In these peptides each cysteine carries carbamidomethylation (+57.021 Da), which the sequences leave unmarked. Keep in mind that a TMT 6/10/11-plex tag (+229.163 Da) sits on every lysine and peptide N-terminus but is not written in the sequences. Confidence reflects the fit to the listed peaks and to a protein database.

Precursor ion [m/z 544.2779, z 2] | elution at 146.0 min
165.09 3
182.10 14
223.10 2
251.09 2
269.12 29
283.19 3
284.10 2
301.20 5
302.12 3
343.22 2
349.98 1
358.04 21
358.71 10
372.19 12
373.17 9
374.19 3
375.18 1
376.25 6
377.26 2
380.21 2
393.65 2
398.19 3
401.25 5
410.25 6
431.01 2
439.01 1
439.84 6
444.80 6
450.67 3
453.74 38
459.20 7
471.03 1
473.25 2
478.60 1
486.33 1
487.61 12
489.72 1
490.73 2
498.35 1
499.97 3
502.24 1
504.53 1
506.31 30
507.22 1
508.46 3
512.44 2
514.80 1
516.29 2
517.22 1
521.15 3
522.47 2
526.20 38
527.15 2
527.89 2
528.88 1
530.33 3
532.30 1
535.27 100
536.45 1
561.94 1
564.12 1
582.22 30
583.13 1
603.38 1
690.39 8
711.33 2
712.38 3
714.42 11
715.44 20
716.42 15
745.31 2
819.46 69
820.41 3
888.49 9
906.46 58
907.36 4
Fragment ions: 165.09 y1-NH3, 182.10 y1, 269.12 y2, 343.22 b1, 380.21 y3-H2O, 398.19 y3, 506.31 b2, 507.22 b2 isotope, 535.27 p-H2O^2, 582.22 y5, 583.13 y5 isotope, 690.39 b4, 819.46 b5, 820.41 b5 isotope, 888.49 b6-H2O, 906.46 b6, 907.36 b6 isotope
Putative IDs:
  LYPSESY - high, 99%
Modifications: only the fixed ones | Molecular formula: C48[13C]4H75N8[15N]O16 | Calculated monoisotopic mass: 1086.5436 Da | Precursor error: -2.2 ppm | Intensity explained: 54% | Precursor neutral mass: 1086.541 Da

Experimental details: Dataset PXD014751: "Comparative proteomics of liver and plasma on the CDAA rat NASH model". Organism: Rattus norvegicus. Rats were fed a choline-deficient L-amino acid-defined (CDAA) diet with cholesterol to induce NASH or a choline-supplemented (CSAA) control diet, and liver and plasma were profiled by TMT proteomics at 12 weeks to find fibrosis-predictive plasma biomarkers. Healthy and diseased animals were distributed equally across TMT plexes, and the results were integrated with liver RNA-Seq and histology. The sample: strain: Han Wistar (RjHan:WI); time: 12 weeks on diet; diet: CDAA and CSAA animals mixed in one TMT plex. Enzyme: trypsin. Note that the data were acquired on Orbitrap Fusion Lumos with CID fragmentation. Fragment masses are of low resolution, good to about 0.5 m/z.